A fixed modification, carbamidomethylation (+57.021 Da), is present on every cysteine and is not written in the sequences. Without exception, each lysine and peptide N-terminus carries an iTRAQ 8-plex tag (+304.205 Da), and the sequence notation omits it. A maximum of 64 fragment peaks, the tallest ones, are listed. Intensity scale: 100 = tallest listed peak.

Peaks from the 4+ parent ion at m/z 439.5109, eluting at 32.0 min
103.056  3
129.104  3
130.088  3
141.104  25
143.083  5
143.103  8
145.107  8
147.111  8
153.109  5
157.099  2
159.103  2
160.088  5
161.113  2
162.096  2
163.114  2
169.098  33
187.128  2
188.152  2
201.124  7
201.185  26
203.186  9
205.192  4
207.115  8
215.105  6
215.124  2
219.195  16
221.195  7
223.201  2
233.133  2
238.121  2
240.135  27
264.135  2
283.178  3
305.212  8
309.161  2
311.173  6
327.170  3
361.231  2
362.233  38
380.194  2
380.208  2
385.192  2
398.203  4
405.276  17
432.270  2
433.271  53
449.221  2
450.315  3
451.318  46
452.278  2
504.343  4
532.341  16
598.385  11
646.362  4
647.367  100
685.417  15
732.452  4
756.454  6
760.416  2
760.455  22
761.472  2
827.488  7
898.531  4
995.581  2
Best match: GAVDIPAAASFK
Assignment confidence: 99%
Mods: only the fixed ones; Chemical formula: C66[13C]14H131N19[15N]2O22; Theoretical neutral mass: 1754.0188 Da; Precursor mass error: -2.4 ppm; Bond coverage: 11 of 11; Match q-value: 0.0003; Source protein: Bifunctional purine biosynthesis protein ATIC (Atic, Q9CWJ9); Residues: 255-266; Organism: Mus musculus; Observed mass: 1754.014 Da; Order not shown by the fragments: none
Fragment assignments:
451.318,y1
598.385,y2
685.417,y3
756.454,y4
827.488,y5
898.531,y6
995.581,y7
362.233,b1
433.271,b2
532.341,b3
647.367,b4
760.455,b5
405.276,a2
504.343,a3
732.452,a5
141.104,int. PA-CO
143.083,int. AA
169.098,int. PA
240.135,int. PAA
311.173,int. PAAA
398.203,int. PAAAS
305.212,whole tag

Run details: Derived from Mus musculus. Conditions of this sample: material: cultured fibroblast cells; time: 24 h treatment; medium: DMEM with 10% fetal bovine serum; mixed in run: normal NIH-3T3 and Ras-transformed NIH-3T3 cells treated with vehicle (DMSO), geldanamycin, PU-H71 or pochoxime A. enzyme=trypsin. The data come from TripleTOF 5600.